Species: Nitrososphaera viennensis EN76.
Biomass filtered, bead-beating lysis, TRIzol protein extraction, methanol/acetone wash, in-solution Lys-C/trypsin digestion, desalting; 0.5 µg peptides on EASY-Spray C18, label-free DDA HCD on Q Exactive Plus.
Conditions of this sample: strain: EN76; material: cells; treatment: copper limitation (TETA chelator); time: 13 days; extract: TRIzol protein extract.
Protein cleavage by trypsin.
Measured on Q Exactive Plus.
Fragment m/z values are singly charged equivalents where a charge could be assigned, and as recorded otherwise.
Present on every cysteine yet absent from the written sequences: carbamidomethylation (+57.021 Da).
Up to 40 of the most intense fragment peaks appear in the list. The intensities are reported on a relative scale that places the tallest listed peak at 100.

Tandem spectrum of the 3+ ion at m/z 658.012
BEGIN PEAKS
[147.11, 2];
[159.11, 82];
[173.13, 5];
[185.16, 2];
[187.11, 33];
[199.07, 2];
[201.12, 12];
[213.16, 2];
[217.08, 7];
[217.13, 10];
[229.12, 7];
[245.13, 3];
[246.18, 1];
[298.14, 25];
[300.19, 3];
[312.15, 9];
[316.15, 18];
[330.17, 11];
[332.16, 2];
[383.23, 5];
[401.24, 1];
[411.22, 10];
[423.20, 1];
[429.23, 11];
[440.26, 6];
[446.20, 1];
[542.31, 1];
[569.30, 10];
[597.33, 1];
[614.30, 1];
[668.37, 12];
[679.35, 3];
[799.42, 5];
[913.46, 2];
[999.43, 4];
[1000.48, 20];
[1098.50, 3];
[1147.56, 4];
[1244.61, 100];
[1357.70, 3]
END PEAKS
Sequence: SVIDTVLPFSNMVEGHVK [98%]
Elemental formula: C88H142N22O27S | Source protein: Putative NAD-dependent alcohol dehydrogenase (NVIE_018980, A0A060HSL0) | Location: 332-349 | Taxon: Nitrososphaera viennensis | Observed mass: 1971.014 Da | Residues whose order the peaks leave open: S1-V2, D4-V6, G15-H16
Fragment matches: 147.11 = y1+, 159.11 = a2+, 173.13 = int TV-CO, 185.16 = int VI-CO, 187.11 = b2+, 199.07 = int DT-H2O, 201.12 = int TV, 213.16 = int VI, 217.08 = int DT, 217.13 = int PF-CO, 229.12 = int ID, 245.13 = int PF, 246.18 = y2+, 298.14 = int DTV-H2O, 300.19 = b3+, 312.15 = int IDT-H2O, 316.15 = int DTV, 330.17 = int IDT, 332.16 = int PFS, 423.20 = int VEGH, 429.23 = int VIDT, 440.26 = y4+, 446.20 = int PFSN, 569.30 = y5+, 597.33 = b6-H2O+, 614.30 = y11-NH3++, 668.37 = y6+, 679.35 = y12++, 799.42 = y7+, 913.46 = y8+, 1000.48 = y9+, 1147.56 = y10+, 1244.61 = y11+, 1357.70 = y12+